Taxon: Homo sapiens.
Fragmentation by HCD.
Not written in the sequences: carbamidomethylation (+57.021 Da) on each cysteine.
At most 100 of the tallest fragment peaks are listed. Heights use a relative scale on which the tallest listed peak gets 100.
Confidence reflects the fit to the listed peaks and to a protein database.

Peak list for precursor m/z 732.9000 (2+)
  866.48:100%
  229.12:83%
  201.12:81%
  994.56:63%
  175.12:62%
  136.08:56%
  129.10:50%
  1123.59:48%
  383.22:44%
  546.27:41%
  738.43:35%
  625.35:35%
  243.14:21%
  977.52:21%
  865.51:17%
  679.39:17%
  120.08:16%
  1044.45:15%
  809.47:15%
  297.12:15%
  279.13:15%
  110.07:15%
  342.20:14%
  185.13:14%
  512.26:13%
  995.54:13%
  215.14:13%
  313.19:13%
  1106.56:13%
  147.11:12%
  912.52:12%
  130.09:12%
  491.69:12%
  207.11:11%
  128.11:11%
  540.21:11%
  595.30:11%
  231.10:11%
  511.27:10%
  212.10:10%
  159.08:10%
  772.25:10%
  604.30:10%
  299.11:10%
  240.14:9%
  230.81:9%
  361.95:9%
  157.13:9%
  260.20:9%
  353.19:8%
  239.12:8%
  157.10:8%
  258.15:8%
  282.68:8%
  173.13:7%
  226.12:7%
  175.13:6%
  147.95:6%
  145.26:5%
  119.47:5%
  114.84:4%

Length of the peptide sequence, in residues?
Peptide length = 13 residues.

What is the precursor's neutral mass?
Result 1463.785 Da; calc: (m/z − 1.00728) × 2.

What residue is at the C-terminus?
Arginine [R].

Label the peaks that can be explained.
imm H 110.07, AL-CO internal 157.13, y1 175.12, AL internal 185.13, a2 201.12, IE-CO internal 215.14, b2 229.12, IE internal 243.14, b3 342.20, y3 383.22, y4 512.26, y5 625.35, y6 738.43, y7 809.47, y8 866.48, y9-NH3 977.52, y9 994.56, y10-NH3 1106.56, y10 1123.59

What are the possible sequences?
DLIEQGALLQ(+0.98)AHR
Confidence: near certain, 99%

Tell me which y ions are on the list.
y1, y3, y4, y5, y6, y7, y8, y9 and y10.

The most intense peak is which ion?
m/z 866.48 = y8; the last 8 residues (GALLQAHR), charge 1+.

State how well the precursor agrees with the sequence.
The mass error is +8.3 ppm, as the calculated m/z is 732.8939.